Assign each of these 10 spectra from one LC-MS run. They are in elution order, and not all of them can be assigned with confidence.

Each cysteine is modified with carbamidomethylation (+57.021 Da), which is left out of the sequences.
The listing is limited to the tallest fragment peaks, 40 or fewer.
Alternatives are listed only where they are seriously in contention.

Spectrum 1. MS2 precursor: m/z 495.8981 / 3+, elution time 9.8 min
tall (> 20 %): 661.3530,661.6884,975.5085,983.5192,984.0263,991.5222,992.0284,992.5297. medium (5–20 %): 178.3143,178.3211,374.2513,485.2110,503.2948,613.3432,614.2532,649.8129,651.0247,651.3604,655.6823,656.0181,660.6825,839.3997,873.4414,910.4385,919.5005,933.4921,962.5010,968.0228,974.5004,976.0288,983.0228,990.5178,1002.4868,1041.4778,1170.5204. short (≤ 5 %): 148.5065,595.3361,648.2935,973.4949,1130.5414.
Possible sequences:
1. HDSQEKPAMEKW (confident)
Peak identities: 485.2110 -> c4, 614.2532 -> c5, 648.2935 -> z5, 649.8129 -> c11(2+), 839.3997 -> c7, 873.4414 -> z7, 910.4385 -> c8, 1002.4868 -> z8, 1041.4778 -> c9, 1130.5414 -> z9, 1170.5204 -> c10

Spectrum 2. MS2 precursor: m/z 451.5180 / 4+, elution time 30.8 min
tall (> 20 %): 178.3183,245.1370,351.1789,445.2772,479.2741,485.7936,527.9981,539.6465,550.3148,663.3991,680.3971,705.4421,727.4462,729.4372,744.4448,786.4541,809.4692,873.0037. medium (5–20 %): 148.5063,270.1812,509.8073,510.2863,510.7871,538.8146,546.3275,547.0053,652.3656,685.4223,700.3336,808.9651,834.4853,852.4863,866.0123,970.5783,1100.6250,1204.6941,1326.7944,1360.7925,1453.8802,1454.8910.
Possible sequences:
1. GLEKRQGALELIKKGY (confident)
Peak identities: 351.1789 -> z3, 445.2772 -> c4, 479.2741 -> z4, 485.7936 -> c9(2+), 509.8073 -> z9(2+), 527.9981 -> c14(3+), 539.6465 -> z14(3+), 546.3275 -> y10(2+), 547.0053 -> c15(3+), 550.3148 -> c10(2+), 663.3991 -> c12(2+), 680.3971 -> z12(2+), 705.4421 -> z6, 727.4462 -> c13(2+), 729.4372 -> c6, 744.4448 -> z13(2+), 786.4541 -> c7, 808.9651 -> z14(2+), 834.4853 -> z7, 970.5783 -> c9, 1204.6941 -> z11+H, 1360.7925 -> z12+H, 1453.8802 -> c13, 1454.8910 -> c13 13C

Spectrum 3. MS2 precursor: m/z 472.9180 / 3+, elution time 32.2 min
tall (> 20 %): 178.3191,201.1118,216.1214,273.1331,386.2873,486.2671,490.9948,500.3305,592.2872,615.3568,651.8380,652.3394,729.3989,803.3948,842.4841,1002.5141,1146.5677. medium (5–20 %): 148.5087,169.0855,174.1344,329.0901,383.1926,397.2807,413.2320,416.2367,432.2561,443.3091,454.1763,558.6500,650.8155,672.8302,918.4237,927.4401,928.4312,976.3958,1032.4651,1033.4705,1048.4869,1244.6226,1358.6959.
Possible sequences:
1. RLVGGDNLCSGRL (confident)
Peak identities: 174.1344 -> c1, 386.2873 -> c3, 413.2320 -> b8(2+), 416.2367 -> z4, 432.2561 -> y4, 443.3091 -> c4, 500.3305 -> c5, 592.2872 -> y5, 615.3568 -> c6, 651.8380 -> c12(2+), 652.3394 -> c12(2+) 13C, 729.3989 -> c7, 803.3948 -> z7, 842.4841 -> c8, 918.4237 -> z8, 1002.5141 -> c9, 1032.4651 -> z10, 1033.4705 -> z10+H, 1048.4869 -> y10, 1146.5677 -> c11, 1244.6226 -> z12

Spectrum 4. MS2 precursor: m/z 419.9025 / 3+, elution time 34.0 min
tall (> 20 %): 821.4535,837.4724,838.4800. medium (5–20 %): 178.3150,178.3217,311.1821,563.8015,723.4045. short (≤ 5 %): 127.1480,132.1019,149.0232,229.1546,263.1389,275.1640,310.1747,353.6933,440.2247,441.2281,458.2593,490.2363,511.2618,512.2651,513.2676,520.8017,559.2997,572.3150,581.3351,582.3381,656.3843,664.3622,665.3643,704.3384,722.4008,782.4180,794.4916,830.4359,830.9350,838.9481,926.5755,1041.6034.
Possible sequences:
1. SNDRIRVGEVL (fairly confident)
Peak identities: 132.1019 -> y1, 441.2281 -> b8-NH3(2+), 458.2593 -> c8(2+), 490.2363 -> c4, 520.8017 -> z9(2+), 563.8015 -> b10(2+), 572.3150 -> c10(2+), 656.3843 -> z6, 926.5755 -> z8+H, 1041.6034 -> z9+H

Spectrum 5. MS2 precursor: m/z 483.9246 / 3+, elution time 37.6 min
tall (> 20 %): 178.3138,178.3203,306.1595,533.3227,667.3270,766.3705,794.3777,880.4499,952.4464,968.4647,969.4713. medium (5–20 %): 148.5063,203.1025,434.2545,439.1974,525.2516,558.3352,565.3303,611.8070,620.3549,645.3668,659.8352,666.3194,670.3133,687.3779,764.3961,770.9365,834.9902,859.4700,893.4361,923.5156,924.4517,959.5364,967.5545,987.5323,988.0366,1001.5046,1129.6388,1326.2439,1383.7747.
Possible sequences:
1. AKNLNEKDYELL (fairly confident)
Peak identities: 558.3352 -> c5, 611.8070 -> c10(2+), 659.8352 -> b11(2+), 687.3779 -> c6, 764.3961 -> z6, 893.4361 -> z7

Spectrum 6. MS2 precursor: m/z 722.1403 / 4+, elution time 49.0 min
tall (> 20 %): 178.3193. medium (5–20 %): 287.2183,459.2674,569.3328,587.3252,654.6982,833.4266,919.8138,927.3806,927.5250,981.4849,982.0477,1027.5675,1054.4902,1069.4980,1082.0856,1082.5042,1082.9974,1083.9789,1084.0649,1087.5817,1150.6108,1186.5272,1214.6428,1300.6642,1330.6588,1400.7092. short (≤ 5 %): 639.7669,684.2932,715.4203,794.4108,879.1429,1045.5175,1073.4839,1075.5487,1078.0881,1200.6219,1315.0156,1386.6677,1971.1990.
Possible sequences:
1. LRDGQKVESGVLTKPVEAETKGAGPATF (fairly confident)
Peak identities: 287.2183 -> c2, 459.2674 -> c4, 587.3252 -> c5, 715.4203 -> c6, 794.4108 -> z16(2+), 833.4266 -> z9, 927.5250 -> c17(2+), 1027.5675 -> c19(2+), 1078.0881 -> c20(2+), 1087.5817 -> c10, 1150.6108 -> z23(2+), 1214.6428 -> z24(2+), 1300.6642 -> z26(2+)

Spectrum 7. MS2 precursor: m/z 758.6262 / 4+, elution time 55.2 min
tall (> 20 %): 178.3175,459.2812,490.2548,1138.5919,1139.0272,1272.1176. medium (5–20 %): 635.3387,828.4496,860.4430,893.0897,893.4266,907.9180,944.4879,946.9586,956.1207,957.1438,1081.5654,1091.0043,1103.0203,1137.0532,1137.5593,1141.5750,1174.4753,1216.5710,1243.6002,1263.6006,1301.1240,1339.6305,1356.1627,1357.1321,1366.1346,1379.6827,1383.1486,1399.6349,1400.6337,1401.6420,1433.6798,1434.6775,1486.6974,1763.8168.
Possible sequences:
1. MQRGQPLSPEKYVTSAPM(+15.99)PEPQAPGRY (fairly confident)
Peak identities: 490.2548 -> c4, 635.3387 -> c11(2+), 828.4496 -> c7, 860.4430 -> c15(2+), 944.4879 -> c17(2+), 1103.0203 -> z20(2+), 1141.5750 -> c10, 1243.6002 -> c22(2+), 1272.1176 -> z23(2+), 1356.1627 -> c25(2+), 1399.6349 -> y13-NH3, 1400.6337 -> z13, 1401.6420 -> z13+H, 1763.8168 -> z16

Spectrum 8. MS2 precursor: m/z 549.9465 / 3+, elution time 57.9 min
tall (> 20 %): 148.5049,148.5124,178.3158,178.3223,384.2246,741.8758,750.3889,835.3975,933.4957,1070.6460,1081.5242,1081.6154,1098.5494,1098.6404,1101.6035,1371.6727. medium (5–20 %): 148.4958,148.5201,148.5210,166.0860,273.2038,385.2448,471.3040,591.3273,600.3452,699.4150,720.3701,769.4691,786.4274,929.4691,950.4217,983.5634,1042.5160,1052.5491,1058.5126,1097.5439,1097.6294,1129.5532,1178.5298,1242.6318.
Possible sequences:
1. VRTPEVDDEALEKF (confident)
Peak identities: 166.0860 -> y1, 273.2038 -> c2, 471.3040 -> c4, 591.3273 -> z5, 600.3452 -> c5, 699.4150 -> c6, 720.3701 -> z6, 741.8758 -> b13(2+), 750.3889 -> c13(2+), 835.3975 -> z7, 929.4691 -> c8, 950.4217 -> z8, 1058.5126 -> c9, 1129.5532 -> c10, 1178.5298 -> z10, 1242.6318 -> c11, 1371.6727 -> c12

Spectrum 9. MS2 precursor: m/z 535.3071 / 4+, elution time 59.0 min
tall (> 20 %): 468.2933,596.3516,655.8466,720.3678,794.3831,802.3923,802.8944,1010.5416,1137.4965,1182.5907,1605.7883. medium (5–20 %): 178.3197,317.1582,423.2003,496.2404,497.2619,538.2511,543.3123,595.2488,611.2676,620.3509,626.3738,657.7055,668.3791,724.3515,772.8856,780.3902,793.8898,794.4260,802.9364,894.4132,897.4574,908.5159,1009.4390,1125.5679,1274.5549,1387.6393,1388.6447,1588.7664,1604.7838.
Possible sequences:
1. VLVDNQRSRLPVSLSEGRL (tentative)
Peak identities: 543.3123 -> c9(2+)

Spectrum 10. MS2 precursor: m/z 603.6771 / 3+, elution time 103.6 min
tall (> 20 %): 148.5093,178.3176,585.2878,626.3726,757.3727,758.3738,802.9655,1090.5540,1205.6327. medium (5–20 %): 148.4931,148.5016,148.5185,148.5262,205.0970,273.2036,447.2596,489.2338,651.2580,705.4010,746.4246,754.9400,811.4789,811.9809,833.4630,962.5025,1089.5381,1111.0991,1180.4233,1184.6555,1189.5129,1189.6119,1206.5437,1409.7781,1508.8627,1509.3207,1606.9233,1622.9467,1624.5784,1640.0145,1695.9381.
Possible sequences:
1. VRQAPGKGLEWVAVIW (fairly confident)
Peak identities: 205.0970 -> y1, 273.2036 -> c2, 626.3726 -> c6, 705.4010 -> c13(2+), 746.4246 -> b14(2+), 754.9400 -> c14(2+), 802.9655 -> b15(2+), 811.4789 -> c8, 1184.6555 -> z10, 1205.6327 -> b11-NH3, 1409.7781 -> c13, 1508.8627 -> c14

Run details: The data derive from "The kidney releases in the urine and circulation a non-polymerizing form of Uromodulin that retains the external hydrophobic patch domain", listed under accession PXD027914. Organism(s): Homo sapiens. The study asks whether a non-polymerizing form of uromodulin that keeps the external hydrophobic patch (THP+EHP) exists in urine and serum. Uromodulin was immunoprecipitated from human urine (after removing polymerizing THP) or from serum and digested with trypsin or chymotrypsin to map its C terminus by LC-MS/MS with different fragmentation modes. Conditions of this sample: method: Orbitrap Fusion Lumos, chymotrypsin digest, EThcD. Enzyme used for proteolysis: chymotrypsin. Ion dissociation was performed by EThcD.